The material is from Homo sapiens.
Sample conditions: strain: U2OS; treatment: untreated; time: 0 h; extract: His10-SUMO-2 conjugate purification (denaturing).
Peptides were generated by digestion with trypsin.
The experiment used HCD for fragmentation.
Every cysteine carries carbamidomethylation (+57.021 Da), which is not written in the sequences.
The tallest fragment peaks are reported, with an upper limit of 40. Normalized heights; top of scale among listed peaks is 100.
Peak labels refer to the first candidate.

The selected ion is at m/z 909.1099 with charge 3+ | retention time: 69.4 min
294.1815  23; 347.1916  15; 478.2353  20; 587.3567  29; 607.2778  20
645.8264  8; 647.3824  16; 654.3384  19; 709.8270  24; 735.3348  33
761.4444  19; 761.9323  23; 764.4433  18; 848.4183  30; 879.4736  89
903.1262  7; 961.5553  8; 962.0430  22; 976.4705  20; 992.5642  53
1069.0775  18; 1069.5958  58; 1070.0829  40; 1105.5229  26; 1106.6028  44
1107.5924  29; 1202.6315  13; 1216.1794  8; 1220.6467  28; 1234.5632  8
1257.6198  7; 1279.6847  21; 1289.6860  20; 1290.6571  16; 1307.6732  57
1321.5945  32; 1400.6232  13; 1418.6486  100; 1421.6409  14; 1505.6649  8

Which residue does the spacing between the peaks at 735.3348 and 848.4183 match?
That is a gap of 113.0835, so it matches leucine or isoleucine (L/I) (residue mass 113.0841).

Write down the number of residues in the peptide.
Peptide length = 23 residues.

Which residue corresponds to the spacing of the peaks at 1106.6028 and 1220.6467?
The difference is 114.0439, which corresponds to asparagine (N), residue mass 114.0429.

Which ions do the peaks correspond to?
347.1916: y3 +AEK
478.2353: y4 +M
607.2778: y5 +E
735.3348: y6 +Q
848.4183: y7 +I
976.4705: y8 +Q
1105.5229: y9 +E
1234.5632: y10 +E
1321.5945: y11 +S
1418.6486: y12 +P
709.8270: y12++
1505.6649: y13 +S
764.4433: b6
879.4736: b7 +D
992.5642: b8 +I
1106.6028: b9 +N
1220.6467: b10 +N
1307.6732: b11 +S
654.3384: b11++
1400.6232: y12-H2O
1202.6315: b10-H2O
1290.6571: b11-NH3
645.8264: b11-NH3++
1279.6847: a11

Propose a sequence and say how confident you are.
ILRAYFDINNSPSEEQIQEMAEK
ID confidence: 0.99

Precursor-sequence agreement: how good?
Using the theoretical m/z of 909.1094, one obtains an error of +0.5 ppm.

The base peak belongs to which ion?
The peak at m/z 1418.6486 comes from y12, that is, the last 12 residues (PSEEQIQEMAEK), charge 1+.